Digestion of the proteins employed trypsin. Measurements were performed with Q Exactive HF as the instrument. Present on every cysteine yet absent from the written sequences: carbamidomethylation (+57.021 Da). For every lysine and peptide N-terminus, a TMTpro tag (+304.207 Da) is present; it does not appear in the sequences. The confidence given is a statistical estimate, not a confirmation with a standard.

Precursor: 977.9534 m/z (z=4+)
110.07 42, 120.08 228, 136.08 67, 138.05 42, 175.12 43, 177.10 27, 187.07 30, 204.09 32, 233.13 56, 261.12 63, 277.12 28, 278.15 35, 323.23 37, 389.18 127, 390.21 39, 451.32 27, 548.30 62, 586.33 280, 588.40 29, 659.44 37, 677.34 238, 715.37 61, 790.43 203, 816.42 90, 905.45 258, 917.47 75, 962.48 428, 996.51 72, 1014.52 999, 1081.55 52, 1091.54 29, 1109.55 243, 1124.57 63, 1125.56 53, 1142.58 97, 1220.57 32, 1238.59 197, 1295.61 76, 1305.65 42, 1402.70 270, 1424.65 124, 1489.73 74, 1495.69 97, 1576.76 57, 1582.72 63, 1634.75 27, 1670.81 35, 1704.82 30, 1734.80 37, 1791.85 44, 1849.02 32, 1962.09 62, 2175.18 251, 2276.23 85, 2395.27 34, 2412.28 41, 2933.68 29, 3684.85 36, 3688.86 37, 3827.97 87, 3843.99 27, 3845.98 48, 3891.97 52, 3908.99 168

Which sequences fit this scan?
GGEELDGFEGEASSTSM(ox)ISGASSPYQPTTEPVSQR [confident]

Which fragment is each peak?
120.08: imm(F), 136.08: imm(Y), 175.12: y1, 187.07: internal-GE, 233.13: internal-PY-CO, 261.12: internal-PY, 277.12: internal-FE, 389.18: internal-PYQ, 390.21: y3, 548.30: b3, 586.33: y5, 677.34: b4, 715.37: y6, 790.43: b5, 816.42: y7, 905.45: b6, 917.47: y8, 962.48: b7, 996.51: y9-H2O, 1014.52: y9, 1081.55: a8, 1091.54: b8-H2O, 1109.55: b8, 1124.57: y10-H2O, 1125.56: y10-NH3, 1142.58: y10, 1220.57: b9-H2O, 1238.59: b9, 1295.61: b10, 1305.65: y11, 1402.70: y12, 1424.65: b11, 1489.73: y13, 1495.69: b12, 1576.76: y14, 1582.72: b13, 1704.82: y16, 1791.85: y17

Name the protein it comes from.
CKLF-like MARVEL transmembrane domain containing 4 (Cmtm4, A0ABK0L8K2), residues 3 to 37.

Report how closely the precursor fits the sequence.
The theoretical m/z is 977.9539, which gives an error of -0.5 ppm.

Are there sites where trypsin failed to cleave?
No.